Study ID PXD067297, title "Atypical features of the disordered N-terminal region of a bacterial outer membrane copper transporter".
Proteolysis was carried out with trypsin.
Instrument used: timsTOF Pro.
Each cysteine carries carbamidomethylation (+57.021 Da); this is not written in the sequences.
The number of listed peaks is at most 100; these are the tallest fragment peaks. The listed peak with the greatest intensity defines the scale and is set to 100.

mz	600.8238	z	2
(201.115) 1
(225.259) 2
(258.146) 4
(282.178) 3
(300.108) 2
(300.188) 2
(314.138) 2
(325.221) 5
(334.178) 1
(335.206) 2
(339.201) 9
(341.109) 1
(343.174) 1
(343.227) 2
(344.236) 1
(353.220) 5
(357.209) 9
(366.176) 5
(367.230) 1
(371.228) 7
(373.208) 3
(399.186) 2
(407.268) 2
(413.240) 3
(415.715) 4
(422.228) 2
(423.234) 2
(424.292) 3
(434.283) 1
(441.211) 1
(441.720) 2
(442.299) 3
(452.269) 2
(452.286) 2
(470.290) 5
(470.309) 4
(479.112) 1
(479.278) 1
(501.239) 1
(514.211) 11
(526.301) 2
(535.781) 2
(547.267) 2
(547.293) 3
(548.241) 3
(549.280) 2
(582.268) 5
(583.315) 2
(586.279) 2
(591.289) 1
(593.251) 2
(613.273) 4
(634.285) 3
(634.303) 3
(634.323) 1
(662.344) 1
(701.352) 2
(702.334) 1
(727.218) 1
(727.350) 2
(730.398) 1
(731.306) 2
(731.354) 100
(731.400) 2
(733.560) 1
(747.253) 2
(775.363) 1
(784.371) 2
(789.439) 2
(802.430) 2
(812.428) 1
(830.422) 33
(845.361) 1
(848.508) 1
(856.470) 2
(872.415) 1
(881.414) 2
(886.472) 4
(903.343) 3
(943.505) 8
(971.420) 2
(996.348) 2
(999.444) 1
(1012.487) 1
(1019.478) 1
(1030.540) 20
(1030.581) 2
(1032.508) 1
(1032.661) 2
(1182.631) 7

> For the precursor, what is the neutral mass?
First m/z − 1.00728, then × 2: 1199.633 Da.

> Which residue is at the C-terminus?
The residue is lysine (K).

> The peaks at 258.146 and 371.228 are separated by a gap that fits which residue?
It works out to 113.082, which fits leucine or isoleucine (L/I) (residue mass 113.084).

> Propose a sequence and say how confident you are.
GISIVPSDVDAK
ID confidence: almost certain
Close rivals: n/a

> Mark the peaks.
258.146 b3
353.220 b4-18
366.176 y7^2
371.228 b4
399.186 VPSD internal
415.715 y8^2
452.286 b5-18
514.211 PSDVD internal
547.267 y5
634.303 y6
731.354 y7
830.422 y8
943.505 y9
1030.540 y10

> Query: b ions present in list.
b3 and b4.

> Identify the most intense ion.
m/z 731.354, ion y7, the last 7 residues (PSDVDAK), charge 1+.